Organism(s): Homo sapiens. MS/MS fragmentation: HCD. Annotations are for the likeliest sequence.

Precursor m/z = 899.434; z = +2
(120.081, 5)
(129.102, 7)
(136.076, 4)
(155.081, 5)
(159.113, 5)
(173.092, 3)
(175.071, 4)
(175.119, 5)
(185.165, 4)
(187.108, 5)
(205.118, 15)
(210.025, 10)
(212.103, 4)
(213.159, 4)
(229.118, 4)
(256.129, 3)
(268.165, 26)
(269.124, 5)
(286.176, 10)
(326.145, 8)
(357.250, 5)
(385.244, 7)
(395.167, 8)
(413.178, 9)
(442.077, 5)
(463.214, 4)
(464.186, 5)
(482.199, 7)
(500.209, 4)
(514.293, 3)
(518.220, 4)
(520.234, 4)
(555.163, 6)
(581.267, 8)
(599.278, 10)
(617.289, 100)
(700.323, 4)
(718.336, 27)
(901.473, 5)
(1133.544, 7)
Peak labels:
y2	205.12
y6	463.21
y7	520.23
y8	617.29
y9	718.34
b2	173.09
b3	286.18
b4	385.24
y2-H2O	187.11
y8-H2O	599.28
y9-H2O	700.32
b2-H2O	155.08
b3-H2O	268.17
a4	357.25
int. SS	175.07
int. LV-CO	185.17
int. PGG	212.10
int. LV	213.16
int. VE	229.12
int. TPG	256.13
int. PGGG	269.12
int. PGGGG	326.15
int. PGGGGS	413.18
Imm-F	120.08
Likeliest peptide: ATLVESSTSGFTPGGGGSSV
Reliability: probable, 90%
Monoisotopic mass: 1796.8428 Da
Matched intensity: 74%
Bonds covered: 8 of 19
Neutral mass: 1796.853 Da